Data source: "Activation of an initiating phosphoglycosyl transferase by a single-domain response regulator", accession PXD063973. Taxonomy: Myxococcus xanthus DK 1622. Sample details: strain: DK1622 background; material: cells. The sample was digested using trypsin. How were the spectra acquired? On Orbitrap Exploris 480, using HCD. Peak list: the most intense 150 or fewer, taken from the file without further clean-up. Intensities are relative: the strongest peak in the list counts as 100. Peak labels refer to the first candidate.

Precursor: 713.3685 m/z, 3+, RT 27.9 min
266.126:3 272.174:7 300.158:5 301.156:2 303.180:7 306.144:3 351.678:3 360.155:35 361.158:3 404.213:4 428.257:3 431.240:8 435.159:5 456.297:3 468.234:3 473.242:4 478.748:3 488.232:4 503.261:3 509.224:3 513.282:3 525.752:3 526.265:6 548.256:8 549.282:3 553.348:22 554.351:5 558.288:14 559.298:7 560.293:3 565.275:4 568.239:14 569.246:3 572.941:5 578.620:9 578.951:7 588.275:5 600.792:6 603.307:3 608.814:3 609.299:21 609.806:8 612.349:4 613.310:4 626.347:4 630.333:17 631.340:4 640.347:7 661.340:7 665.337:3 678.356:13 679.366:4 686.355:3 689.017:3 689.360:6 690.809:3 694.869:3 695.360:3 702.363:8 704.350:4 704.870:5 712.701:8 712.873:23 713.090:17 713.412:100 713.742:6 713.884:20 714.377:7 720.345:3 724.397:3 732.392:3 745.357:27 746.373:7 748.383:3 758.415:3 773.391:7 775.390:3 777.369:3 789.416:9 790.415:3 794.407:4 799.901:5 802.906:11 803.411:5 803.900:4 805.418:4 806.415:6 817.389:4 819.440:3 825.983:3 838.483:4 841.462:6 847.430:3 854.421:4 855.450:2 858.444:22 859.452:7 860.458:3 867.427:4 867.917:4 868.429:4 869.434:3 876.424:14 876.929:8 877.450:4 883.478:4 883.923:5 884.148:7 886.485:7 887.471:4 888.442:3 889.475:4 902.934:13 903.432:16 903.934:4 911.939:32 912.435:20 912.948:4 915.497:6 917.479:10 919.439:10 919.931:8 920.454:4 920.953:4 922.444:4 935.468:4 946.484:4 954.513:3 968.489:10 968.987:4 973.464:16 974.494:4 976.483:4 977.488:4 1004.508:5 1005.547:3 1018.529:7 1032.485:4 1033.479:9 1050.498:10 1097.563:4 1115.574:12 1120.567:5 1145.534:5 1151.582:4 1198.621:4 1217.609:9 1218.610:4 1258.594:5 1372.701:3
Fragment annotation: y13++ 702.363 | b2 +QH 266.126 | b5 +DAL 565.275 | b6 +L 678.356 | b8 +GA 806.415 | b9 +E 935.468 | b9++ 468.234 | b10 +D 1050.498 | b10++ 525.752 | b13++ +PKL 694.869 | b15++ +SE 802.906 | b16++ +M[Oxidation] 876.424 | b17++ +A 911.939 | b18++ +L 968.489 | b4-NH3 435.159 | b5-NH3 548.256 | b6-NH3 661.340 | b10-H2O 1032.485 | b10-NH3 1033.479 | b12-NH3 1258.594 | b13-NH3++ 686.355 | b15-NH3++ 794.407 | b16-H2O++ 867.427 | b16-NH3++ 867.917 | b17-H2O++ 902.934 | b17-NH3++ 903.432 | int DAL 300.158 | b15++ isotope 803.411 | b16++ isotope 876.929 | b17-NH3++ isotope 903.934 | b17++ isotope 912.435 | b18++ isotope 968.987
Peptide: QHDALLGAEDPKLSEM[Oxidation]ALLA
Est. probability: 90%
Theoretical neutral mass: 2137.0725 Da
Share of listed intensity explained: 23%
Backbone bonds with an ion: 12 of 19
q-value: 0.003
Protein: Propionyl-CoA carboxylase, alpha subunit (pccA, Q1DDA2)
Position in protein: 445-464
Taxon: Myxococcus xanthus
Measured neutral mass: 2137.084 Da
Specificity: one end was not made by the enzyme